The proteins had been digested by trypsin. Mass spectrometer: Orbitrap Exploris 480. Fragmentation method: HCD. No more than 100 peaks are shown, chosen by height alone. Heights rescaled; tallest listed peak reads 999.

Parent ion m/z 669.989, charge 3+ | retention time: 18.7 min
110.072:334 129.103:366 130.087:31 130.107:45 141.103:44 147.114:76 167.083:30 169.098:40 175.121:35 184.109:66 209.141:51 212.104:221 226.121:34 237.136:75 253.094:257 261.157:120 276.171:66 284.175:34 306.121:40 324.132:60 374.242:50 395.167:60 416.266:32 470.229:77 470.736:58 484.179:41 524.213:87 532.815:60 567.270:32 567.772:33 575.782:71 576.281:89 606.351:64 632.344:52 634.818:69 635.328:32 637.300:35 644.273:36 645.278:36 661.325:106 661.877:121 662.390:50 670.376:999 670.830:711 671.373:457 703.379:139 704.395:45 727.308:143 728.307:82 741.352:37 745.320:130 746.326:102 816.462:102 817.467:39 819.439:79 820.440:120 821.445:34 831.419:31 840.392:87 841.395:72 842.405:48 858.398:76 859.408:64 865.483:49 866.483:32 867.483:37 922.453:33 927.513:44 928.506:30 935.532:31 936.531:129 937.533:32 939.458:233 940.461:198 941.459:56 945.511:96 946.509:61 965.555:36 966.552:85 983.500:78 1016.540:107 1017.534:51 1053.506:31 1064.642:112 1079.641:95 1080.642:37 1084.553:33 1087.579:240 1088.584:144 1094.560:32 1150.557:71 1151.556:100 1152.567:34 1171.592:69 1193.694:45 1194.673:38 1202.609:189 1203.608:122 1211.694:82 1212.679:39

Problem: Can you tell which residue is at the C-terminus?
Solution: K, that is, lysine.

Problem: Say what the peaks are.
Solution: 110.072: imm H; 129.103: y1-H2O; 130.087: y1-NH3; 130.107: y1-H2O isotope; 147.114: y1; 209.141: a2; 237.136: b2; 284.175: y2; 470.229: y8²⁺; 567.270: y10-NH3²⁺; 567.772: y10-NH3²⁺ isotope; 575.782: y10²⁺; 576.281: y10²⁺ isotope; 644.273: b5; 727.308: b6-H2O; 728.307: b6-H2O isotope; 741.352: y6; 745.320: b6; 746.326: b6 isotope; 840.392: b7-H2O; 841.395: b7-H2O isotope; 842.405: b7-H2O 2nd isotope; 858.398: b7; 859.408: b7 isotope; 939.458: y8; 940.461: y8 isotope; 941.459: y8 2nd isotope; 1053.506: y9; 1150.557: y10; 1151.556: y10 isotope; 1152.567: y10 2nd isotope

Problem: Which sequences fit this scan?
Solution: HVYDETIPNPTDENVHK
Confidence: 99%

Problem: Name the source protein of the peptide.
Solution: L-threonine dehydrogenase (C3Y92_00550, A0A4P6HFU0, Solidesulfovibrio carbinolicus), residues 67 to 83.

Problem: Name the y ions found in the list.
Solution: y1, y2, y6, y8, y9 and y10.